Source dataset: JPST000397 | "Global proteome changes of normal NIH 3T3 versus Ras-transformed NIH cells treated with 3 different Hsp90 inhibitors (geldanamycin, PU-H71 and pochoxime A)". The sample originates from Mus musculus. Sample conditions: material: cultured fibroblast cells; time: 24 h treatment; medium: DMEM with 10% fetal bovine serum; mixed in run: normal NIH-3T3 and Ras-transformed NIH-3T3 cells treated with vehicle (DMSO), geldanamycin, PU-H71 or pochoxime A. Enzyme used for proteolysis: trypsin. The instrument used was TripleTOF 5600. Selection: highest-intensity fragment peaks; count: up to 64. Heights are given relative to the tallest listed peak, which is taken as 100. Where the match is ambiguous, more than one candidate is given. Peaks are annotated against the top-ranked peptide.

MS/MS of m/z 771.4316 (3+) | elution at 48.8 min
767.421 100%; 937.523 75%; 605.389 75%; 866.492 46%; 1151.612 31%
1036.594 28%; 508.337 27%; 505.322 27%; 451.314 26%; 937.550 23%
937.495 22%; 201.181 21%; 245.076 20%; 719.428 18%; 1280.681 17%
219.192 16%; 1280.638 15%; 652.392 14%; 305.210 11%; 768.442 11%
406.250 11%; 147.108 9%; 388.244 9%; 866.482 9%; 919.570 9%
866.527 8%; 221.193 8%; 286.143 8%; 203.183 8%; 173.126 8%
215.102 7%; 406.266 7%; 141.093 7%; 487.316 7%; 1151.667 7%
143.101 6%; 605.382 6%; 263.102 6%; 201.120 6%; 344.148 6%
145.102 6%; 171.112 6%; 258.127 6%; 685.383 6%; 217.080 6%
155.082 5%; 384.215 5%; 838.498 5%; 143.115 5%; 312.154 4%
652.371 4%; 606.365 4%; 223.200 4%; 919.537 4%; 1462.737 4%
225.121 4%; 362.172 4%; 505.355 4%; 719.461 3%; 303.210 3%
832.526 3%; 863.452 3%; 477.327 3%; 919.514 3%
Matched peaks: y1 +K[+304.2054] = 451.314, y2 +G = 508.337, y3 +P = 605.389, y4 +N = 719.428, y5 +L = 832.526, y6 +S = 919.537, b1 +[+304.2054]-T = 406.266, b2 +V = 505.322, b3 +F = 652.392, b4 +D = 767.421, b5 +V = 866.492, b6 +A = 937.523, b7 +V = 1036.594, b8 +D = 1151.612, b9 +E = 1280.681, b2-H2O = 487.316, b6-H2O = 919.514, b11-H2O = 1462.737, a2 = 477.327, a5 = 838.498, PG internal = 155.082, VA internal = 171.112, DV internal = 215.102, DE-CO internal = 217.080, DE internal = 245.076, FD internal = 263.102, VFD internal = 362.172, cleaved tag = 305.210
Match: [+304.2054]-TVFDVAVDELSLNPGK[+304.2054]
How sure: very strong
Also possible: none found
Chemical formula: C90[13C]14H170N24[15N]2O32; Theoretical neutral mass: 2311.2885 Da; Mass error: -6.7 ppm; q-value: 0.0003; Protein match: Hexokinase-2 (Hk2, O08528); Location: 723-738